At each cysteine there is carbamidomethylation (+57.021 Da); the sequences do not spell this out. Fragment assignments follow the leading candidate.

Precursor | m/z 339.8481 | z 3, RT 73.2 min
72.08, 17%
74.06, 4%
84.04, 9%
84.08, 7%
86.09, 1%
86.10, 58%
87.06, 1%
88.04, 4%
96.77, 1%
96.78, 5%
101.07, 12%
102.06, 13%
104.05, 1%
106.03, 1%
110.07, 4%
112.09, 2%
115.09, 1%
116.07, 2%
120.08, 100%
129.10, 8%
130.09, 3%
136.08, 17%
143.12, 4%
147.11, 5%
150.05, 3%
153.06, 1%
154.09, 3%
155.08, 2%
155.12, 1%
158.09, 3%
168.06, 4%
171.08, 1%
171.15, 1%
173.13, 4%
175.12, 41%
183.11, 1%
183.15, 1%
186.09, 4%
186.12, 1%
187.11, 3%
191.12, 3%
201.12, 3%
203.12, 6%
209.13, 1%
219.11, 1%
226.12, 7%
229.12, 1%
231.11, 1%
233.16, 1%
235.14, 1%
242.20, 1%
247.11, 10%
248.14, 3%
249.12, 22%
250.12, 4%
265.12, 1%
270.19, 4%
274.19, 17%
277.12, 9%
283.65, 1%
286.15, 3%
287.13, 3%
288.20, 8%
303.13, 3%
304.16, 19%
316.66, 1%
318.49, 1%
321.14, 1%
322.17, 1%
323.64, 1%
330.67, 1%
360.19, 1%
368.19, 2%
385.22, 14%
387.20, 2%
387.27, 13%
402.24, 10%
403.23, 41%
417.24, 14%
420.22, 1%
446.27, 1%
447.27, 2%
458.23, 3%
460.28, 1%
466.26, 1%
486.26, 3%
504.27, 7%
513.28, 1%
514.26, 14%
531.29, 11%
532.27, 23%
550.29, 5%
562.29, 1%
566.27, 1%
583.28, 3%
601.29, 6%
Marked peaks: 84.04 is imm E-H2O, 86.10 is imm L/I, 88.04 is imm D, 102.06 is imm E, 112.09 is imm R-NH3, 158.09 is y1-NH3, 175.12 is y1, 209.13 is y3²⁺, 242.20 is a2, 249.12 is b4-NH3²⁺, 270.19 is b2, 286.15 is y2-H2O, 287.13 is y2-NH3, 304.16 is y2, 368.19 is b3-NH3, 385.22 is b3, 417.24 is y3, 486.26 is y4-H2O, 504.27 is y4, 514.26 is b4, 583.28 is b5-H2O, 601.29 is b5
Best candidate: RLDESLER (very strong)
Modified residues: none | Calculated mass: 1016.5251 Da | Precursor mass error: -2.6 ppm | Matched intensity: 36% | Bonds covered: 6 of 7 | Precursor neutral mass: 1016.522 Da

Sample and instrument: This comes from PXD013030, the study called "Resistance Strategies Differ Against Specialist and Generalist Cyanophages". Recorded for this sample: organism: Synechococcus; treatment: cyanophage infection. The digestion used trypsin. For these measurements the instrument was Q Exactive and fragmentation was done by HCD.